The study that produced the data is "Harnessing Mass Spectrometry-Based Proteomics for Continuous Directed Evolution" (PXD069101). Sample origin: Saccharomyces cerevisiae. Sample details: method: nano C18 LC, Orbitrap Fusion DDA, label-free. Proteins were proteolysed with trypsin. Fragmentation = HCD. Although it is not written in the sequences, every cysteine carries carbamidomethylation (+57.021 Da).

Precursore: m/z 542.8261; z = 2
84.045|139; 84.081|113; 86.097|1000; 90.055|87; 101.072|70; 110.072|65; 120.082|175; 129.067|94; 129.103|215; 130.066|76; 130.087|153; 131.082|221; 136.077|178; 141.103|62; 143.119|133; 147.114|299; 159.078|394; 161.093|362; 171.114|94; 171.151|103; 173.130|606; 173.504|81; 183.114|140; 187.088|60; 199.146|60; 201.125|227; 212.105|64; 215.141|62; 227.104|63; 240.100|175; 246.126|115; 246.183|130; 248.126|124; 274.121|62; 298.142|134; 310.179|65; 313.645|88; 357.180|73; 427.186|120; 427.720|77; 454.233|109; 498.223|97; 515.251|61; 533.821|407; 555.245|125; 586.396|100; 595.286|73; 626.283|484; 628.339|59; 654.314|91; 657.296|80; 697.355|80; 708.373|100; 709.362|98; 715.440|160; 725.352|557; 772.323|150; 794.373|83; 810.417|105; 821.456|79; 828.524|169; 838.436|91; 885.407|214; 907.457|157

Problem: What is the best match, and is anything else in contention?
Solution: QQLENLLVK (confidence 99%)

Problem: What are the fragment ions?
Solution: 147.11 [y1]; 246.18 [y2]; 586.40 [y5]; 715.44 [y6]; 828.52 [y7]; 129.10 [y1-H2O]; 130.09 [y1-NH3]; 240.10 [b2-NH3]; 595.29 [b5-H2O]; 708.37 [b6-H2O]; 709.36 [b6-NH3]; 821.46 [b7-H2O]; 101.07 [a1]; 533.82 [prec-H2O++]; 357.18 [int. LEN]; 84.05 [Imm-E-H2O]; 84.08 [Imm-K-NH3]; 86.10 [Imm-L/I]